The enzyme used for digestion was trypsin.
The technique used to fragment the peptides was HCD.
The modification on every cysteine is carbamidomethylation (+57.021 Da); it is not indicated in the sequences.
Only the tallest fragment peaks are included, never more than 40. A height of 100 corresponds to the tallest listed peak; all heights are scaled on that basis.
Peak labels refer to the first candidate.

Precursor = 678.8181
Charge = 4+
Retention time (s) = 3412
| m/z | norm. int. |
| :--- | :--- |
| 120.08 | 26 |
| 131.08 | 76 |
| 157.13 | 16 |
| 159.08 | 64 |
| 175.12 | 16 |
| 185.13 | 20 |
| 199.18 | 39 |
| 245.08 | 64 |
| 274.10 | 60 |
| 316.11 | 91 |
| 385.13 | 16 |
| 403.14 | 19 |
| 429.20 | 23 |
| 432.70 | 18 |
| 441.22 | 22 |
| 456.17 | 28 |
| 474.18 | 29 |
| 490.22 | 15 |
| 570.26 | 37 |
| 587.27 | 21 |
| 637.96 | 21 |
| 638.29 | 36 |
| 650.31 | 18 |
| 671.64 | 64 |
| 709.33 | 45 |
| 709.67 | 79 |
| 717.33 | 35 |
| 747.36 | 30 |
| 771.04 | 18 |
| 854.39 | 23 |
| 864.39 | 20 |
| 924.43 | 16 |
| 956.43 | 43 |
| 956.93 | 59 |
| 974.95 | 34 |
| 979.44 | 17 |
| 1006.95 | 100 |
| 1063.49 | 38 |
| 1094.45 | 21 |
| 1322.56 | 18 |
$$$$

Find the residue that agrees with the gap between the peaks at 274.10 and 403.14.
Difference 129.04, in line with glutamate (E) (residue mass 129.04).

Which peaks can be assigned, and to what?
ion	m/z
y_17^2+	1006.95
internal ADE	316.11
y_18^3+ isotope	709.67
a_2	131.08
internal DE	245.08
y_17^3+	671.64
b_2	159.08
b_3	274.10
y_16^2+ isotope	956.93
y_18^3+	709.33
y_16^2+	956.43
y_18^2+	1063.49
y_4	570.26
y_16^3+ isotope	638.29
y_5	717.33
y_17-64^2+	974.95
b_5	474.18
b_5-18	456.17
immonium F	120.08
y_14^2+	854.39
y_3	441.22
y_16^3+	637.96
b_6	587.27
y_8	1094.45
y_6	864.39
internal AL	185.13
b_4	403.14
y_6^2+	432.70
y_10	1322.56
y_7	979.44
y_1	175.12
y_16-64^2+	924.43
internal AL-28	157.13
b_4-18	385.13
y_7^2+	490.22

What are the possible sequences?
- SADEALITGM[+15.9949]SGLKEVDDFFEHER | 99%

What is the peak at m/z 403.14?
The signal at m/z 403.14 corresponds to b_4, namely the first 4 residues (SADE), charge 1+.

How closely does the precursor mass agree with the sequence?
The calculated m/z comes out at 678.8169, for an error of +1.8 ppm.

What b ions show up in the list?
b2, b3, b4, b5 and b6.